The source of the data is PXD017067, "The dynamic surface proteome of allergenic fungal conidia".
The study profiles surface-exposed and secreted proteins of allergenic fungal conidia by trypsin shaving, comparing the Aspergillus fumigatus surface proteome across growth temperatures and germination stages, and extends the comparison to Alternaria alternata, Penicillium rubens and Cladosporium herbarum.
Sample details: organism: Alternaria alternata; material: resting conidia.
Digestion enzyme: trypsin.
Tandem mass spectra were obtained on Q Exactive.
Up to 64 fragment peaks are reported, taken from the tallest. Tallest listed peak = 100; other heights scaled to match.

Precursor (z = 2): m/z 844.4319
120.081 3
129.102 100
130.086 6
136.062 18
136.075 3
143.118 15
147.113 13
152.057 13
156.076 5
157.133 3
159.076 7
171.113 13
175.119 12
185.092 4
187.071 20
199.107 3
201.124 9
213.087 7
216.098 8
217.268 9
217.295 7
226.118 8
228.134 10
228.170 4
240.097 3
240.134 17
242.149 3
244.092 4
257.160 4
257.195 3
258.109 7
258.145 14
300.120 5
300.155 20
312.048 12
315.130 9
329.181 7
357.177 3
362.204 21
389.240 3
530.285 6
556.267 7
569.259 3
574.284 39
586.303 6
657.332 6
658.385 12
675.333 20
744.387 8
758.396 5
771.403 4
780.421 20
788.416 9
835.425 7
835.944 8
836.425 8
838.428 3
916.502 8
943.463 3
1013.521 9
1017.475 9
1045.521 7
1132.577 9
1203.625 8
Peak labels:
129.102	y1-H2O
130.086	y1-NH3
143.118	a2
147.113	y1
171.113	b2
228.134	b3
257.160	y2-H2O
258.145	y2-NH3
300.120	int. PDS
300.155	int. LGE
315.130	int. GEQ
329.181	a4
357.177	b4
362.204	y3
556.267	b6
574.284	y5
675.333	y6
788.416	y7
835.425	precursor-H2O 2+
916.502	y8
1013.521	b10
1132.577	y10
1203.625	y11
Top hit: GLGEQASEKITPDSQK
Est. probability: 0.99
Molecular formula: C70H118N20O28
Theoretical neutral mass: 1686.8424 Da
Intensity explained: 54%
Backbone bonds with an ion: 11 of 15
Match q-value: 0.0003
Measured neutral mass: 1686.849 Da